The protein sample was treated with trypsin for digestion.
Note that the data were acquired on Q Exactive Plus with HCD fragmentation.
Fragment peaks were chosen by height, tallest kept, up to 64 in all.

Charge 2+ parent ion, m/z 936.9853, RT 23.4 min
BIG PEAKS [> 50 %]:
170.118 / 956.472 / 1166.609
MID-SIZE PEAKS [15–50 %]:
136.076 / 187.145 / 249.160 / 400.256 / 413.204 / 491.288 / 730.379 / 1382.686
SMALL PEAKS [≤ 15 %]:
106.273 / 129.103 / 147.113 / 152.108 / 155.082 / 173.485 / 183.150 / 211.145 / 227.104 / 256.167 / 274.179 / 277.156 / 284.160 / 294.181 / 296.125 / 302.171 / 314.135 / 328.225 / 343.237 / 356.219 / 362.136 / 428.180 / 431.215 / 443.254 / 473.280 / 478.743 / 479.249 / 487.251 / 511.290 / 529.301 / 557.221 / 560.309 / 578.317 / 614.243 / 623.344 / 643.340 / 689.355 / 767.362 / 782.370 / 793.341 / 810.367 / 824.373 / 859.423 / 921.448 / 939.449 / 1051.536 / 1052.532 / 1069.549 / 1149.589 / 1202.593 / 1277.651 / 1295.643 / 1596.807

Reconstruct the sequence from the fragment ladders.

The neutral mass of the precursor (m/z 936.9853, 2+) is 1871.956 Da.

Reading the y ions from the C-terminus, with water plus a proton (19.018) as the start:
y1 147.113: +128.095 = K
y3 343.237: +196.124 = a gap that could be P + V
y4 400.256: +57.019 = G
y5 529.301: +129.045 = E
y6 643.340: +114.039 = N
y7 730.379: +87.039 = S
y8 859.423: +129.044 = E
y9 956.472: +97.049 = P
y10 1069.549: +113.077 = L/I
y11 1166.609: +97.060 = P
y12 1295.643: +129.034 = E
y13 1382.686: +87.043 = S
y? 1596.807: +214.121 = a gap that could be L/I + T
The gap from the last y ion to the whole peptide (MH+) is 276.16, which corresponds to a gap that could be L/I + Y

b fragments, read from the N-terminus, starting with one proton (1.007):
b2 277.156: +276.149 = a gap that could be L/I + Y
b? 491.288: +214.132 = a gap that could be L/I + T
b? 578.317: +87.029 = S

That gives <276.149><214.132>SEPLPESNEG<196.124>K; these steps do not settle the rest. Leu and Ile weigh the same, so both are written L.

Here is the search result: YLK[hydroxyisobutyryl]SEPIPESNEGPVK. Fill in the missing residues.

The gap of 276.149 is YL, calculated 276.147.
The gap of 214.132 is K[hydroxyisobutyryl], calculated 214.132.
The gap of 196.124 is PV, calculated 196.121.
Peptide mass: 1871.952 Da (calculated).

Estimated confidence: very likely
Annotation: y1-H2O = 129.103, imm(Y) = 136.076, y1 = 147.113, GP internal = 155.082, PI-CO internal = 183.150, PI internal = 211.145, EP internal = 227.104, a2 = 249.160, K[hydroxyisobutyryl]S-CO internal = 274.179, b2 = 277.156, K[hydroxyisobutyryl]S-H2O internal = 284.160, SEP-H2O internal = 296.125, K[hydroxyisobutyryl]S internal = 302.171, SEP internal = 314.135, LK[hydroxyisobutyryl] internal = 328.225, y3 = 343.237, y4 = 400.256, K[hydroxyisobutyryl]SE-H2O internal = 413.204, PESN internal = 428.180, K[hydroxyisobutyryl]SE internal = 431.215, b3-H2O = 473.280, y9 2+ = 478.743, y9 2+ iso1 = 479.249, b3 = 491.288, y5-H2O = 511.290, y5 = 529.301, PESNE internal = 557.221, b4-H2O = 560.309, b4 = 578.317, PESNEG internal = 614.243, y6 = 643.340, b5-H2O = 689.355, y7 = 730.379, y8 = 859.423, y9-NH3 = 939.449, y9 = 956.472, y10-H2O = 1051.536, y10-NH3 = 1052.532, y10 = 1069.549, y11-NH3 = 1149.589, y11 = 1166.609, y12-H2O = 1277.651, y12 = 1295.643, y13 = 1382.686, y14 = 1596.807